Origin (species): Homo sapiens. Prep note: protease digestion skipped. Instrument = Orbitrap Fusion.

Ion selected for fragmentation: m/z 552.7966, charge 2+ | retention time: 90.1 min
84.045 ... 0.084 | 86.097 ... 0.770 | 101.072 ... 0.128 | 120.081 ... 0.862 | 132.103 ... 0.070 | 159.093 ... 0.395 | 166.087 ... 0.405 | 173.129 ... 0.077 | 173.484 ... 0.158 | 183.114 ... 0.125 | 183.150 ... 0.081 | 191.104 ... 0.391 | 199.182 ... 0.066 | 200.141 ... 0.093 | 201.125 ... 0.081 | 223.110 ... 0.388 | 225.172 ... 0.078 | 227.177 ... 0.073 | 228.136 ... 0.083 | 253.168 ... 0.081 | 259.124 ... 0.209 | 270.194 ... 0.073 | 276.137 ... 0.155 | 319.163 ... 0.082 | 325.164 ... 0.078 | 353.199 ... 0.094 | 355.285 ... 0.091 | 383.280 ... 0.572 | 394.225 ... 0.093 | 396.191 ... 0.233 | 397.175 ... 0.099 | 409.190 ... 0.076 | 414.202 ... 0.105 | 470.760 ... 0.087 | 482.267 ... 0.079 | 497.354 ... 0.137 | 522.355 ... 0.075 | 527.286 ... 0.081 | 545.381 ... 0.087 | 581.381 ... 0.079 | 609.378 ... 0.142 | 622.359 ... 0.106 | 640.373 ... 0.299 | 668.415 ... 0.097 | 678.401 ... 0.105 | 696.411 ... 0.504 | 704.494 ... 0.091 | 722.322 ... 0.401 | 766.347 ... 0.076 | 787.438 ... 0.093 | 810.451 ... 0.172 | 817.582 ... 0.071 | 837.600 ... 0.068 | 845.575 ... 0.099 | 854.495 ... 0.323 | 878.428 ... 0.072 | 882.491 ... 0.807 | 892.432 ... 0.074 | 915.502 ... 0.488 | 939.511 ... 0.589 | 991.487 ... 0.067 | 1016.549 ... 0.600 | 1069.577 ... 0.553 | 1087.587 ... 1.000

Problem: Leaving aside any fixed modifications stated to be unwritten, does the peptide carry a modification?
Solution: None to report.

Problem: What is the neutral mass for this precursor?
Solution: Take the m/z, subtract 1.00728, multiply what remains by 2, and you get 1103.579 Da.

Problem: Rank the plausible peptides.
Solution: RLLPESWGF [confident, 99%]

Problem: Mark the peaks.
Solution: imm(E-H2O) at 84.05; imm(L/I) at 86.10; imm(F) at 120.08; imm(W) at 159.09; y1 at 166.09; LL-CO internal at 199.18; y2 at 223.11; LL internal at 227.18; b2-NH3 at 253.17; b2 at 270.19; a3 at 355.29; b3 at 383.28; y3 at 409.19; a5 at 581.38; b5 at 609.38; a6 at 668.42; b6-H2O at 678.40; b6 at 696.41; y6 at 722.32; a7 at 854.50; b7 at 882.49; b8 at 939.51
Probable second peptide in the scan: QVADILFQTA (2+), giving y2 at 191.10; b2 at 228.14; y3 at 319.16; b4 at 414.20; b5 at 527.29; b6 at 640.37; b7 at 787.44; b8 at 915.50; b9 at 1016.55